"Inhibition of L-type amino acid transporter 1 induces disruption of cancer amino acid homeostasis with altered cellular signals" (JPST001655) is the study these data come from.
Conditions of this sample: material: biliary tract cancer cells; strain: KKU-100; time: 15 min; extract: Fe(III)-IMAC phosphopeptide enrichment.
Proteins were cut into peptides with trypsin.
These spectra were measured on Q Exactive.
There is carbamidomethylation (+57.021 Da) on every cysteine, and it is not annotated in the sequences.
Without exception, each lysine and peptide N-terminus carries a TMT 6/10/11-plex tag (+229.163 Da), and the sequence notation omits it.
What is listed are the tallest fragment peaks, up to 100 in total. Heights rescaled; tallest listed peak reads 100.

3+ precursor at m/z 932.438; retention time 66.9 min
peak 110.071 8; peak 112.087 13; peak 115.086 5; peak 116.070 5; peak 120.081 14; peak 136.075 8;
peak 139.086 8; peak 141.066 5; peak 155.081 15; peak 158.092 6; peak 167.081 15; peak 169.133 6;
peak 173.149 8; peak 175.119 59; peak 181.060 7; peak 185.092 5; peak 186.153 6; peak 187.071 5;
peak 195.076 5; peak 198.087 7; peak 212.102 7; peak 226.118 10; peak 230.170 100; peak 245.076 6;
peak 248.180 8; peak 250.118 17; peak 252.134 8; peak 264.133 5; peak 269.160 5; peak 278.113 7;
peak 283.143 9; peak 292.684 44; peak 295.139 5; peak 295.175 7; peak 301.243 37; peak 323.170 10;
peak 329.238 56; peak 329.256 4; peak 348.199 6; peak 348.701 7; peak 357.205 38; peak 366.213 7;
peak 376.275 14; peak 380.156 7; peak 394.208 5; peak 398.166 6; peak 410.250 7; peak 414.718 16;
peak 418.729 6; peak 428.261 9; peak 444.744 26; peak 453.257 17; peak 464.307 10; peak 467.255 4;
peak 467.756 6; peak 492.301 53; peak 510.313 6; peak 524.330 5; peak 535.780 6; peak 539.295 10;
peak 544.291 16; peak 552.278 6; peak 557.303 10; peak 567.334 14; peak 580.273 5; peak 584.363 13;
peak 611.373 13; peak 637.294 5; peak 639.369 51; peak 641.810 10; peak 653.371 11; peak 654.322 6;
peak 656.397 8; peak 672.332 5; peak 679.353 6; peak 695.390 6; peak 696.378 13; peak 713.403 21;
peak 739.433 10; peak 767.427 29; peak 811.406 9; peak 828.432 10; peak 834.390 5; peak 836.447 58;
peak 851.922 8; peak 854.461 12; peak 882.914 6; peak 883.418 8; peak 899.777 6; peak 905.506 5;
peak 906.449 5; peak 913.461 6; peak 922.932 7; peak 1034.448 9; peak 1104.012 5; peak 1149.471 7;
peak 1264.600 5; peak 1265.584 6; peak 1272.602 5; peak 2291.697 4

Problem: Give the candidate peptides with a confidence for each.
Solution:
* VYFQS[Phospho]PPGAAGEGPGGADDEGPVRR	very strong, 99%

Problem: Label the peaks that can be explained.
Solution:
- 175.119: y1
- 584.363: y5
- 292.684: y5²⁺
- 713.403: y6
- 357.205: y6²⁺
- 828.432: y7
- 414.718: y7²⁺
- 641.810: y13²⁺
- 834.390: y18²⁺
- 882.914: y19²⁺
- 329.238: b1
- 492.301: b2
- 639.369: b3
- 767.427: b4
- 158.092: y1-NH3
- 510.313: y4-NH3
- 567.334: y5-NH3
- 695.390: y6-H2O
- 696.378: y6-NH3
- 348.199: y6-H2O²⁺
- 811.406: y7-NH3
- 1264.600: y13-H2O
- 1265.584: y13-NH3
- 922.932: y20-NH3²⁺
- 836.447: b5-H3PO4
- 301.243: a1
- 464.307: a2
- 611.373: a3
- 739.433: a4
- 899.777: parent-H3PO4³⁺
- 155.081: PG internal
- 187.071: GE internal
- 212.102: GPG internal
- 226.118: PGA internal
- 245.076: DE internal
- 252.134: PPG internal
- 323.170: PPGA internal
- 394.208: PPGAA internal
- 398.166: PGGAD internal
- 410.250: GPVR internal
- 112.087: R-NH3 immonium
- 120.081: F immonium
- 136.075: Y immonium
- 230.170: cleaved tag
- 883.418: y19²⁺ isotope

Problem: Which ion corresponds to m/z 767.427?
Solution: That's b4 at m/z 767.427, in other words the first 4 residues (VYFQ), charge 1+.